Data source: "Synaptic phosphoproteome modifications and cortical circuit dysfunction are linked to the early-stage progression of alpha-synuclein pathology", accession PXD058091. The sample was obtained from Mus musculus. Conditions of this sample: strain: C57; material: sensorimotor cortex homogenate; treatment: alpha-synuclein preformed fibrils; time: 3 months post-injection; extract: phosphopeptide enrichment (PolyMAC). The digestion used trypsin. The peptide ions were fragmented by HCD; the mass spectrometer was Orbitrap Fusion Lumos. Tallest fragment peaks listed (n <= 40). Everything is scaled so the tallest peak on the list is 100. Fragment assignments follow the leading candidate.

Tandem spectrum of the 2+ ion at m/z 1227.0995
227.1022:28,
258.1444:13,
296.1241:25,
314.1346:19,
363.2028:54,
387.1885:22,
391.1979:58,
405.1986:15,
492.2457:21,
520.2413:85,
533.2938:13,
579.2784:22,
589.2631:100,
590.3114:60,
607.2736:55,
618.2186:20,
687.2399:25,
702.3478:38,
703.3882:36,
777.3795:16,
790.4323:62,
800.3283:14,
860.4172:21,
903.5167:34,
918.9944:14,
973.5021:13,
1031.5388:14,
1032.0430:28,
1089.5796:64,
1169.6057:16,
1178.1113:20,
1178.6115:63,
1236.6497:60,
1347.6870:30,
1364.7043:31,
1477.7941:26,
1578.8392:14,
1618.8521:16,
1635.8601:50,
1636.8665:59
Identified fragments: 227.1022 [int PE], 258.1444 [y2-H2O], 296.1241 [int PES-H2O], 314.1346 [int PES], 387.1885 [y3-H2O], 391.1979 [b4-H3PO4], 405.1986 [y3], 520.2413 [b5-H3PO4], 533.2938 [y4], 590.3114 [y5], 607.2736 [b6-H3PO4], 618.2186 [b5], 687.2399 [b6-H2O], 777.3795 [b8-H3PO4], 790.4323 [y7], 800.3283 [b7-H2O], 903.5167 [y8], 1031.5388 [y19++], 1032.0430 [y19++ isotope], 1089.5796 [y10], 1178.1113 [precursor-H3PO4++], 1236.6497 [y11], 1347.6870 [y12-NH3], 1364.7043 [y12], 1477.7941 [y13], 1578.8392 [y14], 1635.8601 [y15], 1636.8665 [y15 isotope]
What it could be:
#1 [Gln->pyro-Glu]-QLS[Phospho]PESLGTLQFGELSLGKEEK | 99%
Share of listed intensity explained: 70%
Taxon: Mus musculus
Neutral mass: 2452.184 Da
Order taken from the database: Q1-S3, P4-E5, S6-L7, G13-E14, S16-L17, E20-K22